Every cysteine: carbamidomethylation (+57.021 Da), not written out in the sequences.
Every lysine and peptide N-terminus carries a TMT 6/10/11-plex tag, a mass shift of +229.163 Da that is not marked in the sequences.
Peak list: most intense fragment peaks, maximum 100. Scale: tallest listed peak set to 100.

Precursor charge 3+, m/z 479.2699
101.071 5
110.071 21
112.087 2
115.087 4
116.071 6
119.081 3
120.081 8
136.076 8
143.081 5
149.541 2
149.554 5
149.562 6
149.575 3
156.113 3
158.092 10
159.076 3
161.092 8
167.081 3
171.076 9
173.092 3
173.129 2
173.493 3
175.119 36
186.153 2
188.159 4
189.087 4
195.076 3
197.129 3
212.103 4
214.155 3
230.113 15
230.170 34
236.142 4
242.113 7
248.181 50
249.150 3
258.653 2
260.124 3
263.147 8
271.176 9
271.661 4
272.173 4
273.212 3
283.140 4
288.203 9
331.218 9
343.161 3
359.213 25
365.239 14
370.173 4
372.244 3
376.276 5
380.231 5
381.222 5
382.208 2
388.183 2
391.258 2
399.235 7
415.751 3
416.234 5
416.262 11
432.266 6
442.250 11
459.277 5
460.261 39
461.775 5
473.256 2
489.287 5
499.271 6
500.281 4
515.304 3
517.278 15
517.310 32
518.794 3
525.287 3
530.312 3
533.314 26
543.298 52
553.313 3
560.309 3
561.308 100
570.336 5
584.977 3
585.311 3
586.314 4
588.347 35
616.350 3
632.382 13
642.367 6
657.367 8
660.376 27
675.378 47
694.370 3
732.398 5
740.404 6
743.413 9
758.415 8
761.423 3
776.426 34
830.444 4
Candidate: ETTVTSATQIR
P(correct): 99%
Modifications: only the fixed ones
Elemental formula: C57[13C]4H107N16[15N]O22
Calculated monoisotopic mass: 1434.7881 Da
Precursor mass error: -0.2 ppm
Matched intensity: 69%
Cleavages seen: 10 of 10
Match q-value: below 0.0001
Ions assigned: 175.119 [y1]; 288.203 [y2]; 416.262 [y3]; 517.310 [y4]; 588.347 [y5]; 675.378 [y6]; 776.426 [y7]; 359.213 [b1]; 460.261 [b2]; 561.308 [b3]; 660.376 [b4]; 761.423 [b5]; 158.092 [y1-NH3]; 271.176 [y2-NH3]; 399.235 [y3-NH3]; 500.281 [y4-NH3]; 570.336 [y5-H2O]; 657.367 [y6-H2O]; 758.415 [y7-H2O]; 442.250 [b2-H2O]; 543.298 [b3-H2O]; 642.367 [b4-H2O]; 743.413 [b5-H2O]; 830.444 [b6-H2O]; 331.218 [a1]; 432.266 [a2]; 533.314 [a3]; 632.382 [a4]; 159.076 [internal SA]; 161.092 [internal TS-CO]; 171.076 [internal TS-H2O]; 173.092 [internal AT]; 189.087 [internal TS]; 212.103 [internal TQ-H2O]; 230.113 [internal TQ]; 242.113 [internal TSA-H2O]; 260.124 [internal TSA]; 388.183 [internal SATQ]; 101.071 [immonium Q]; 112.087 [immonium R-NH3]; 230.170 [whole tag]

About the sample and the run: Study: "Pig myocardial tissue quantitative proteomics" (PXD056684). The sample is from Sus scrofa domesticus. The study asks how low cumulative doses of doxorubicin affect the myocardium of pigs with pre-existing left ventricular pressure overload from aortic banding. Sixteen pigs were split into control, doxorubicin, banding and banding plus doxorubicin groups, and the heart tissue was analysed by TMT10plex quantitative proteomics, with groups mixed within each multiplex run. Recorded for this sample: strain: Large White; material: myocardial tissue. Cleaved with trypsin. Instrument and fragmentation method: Orbitrap Fusion, HCD.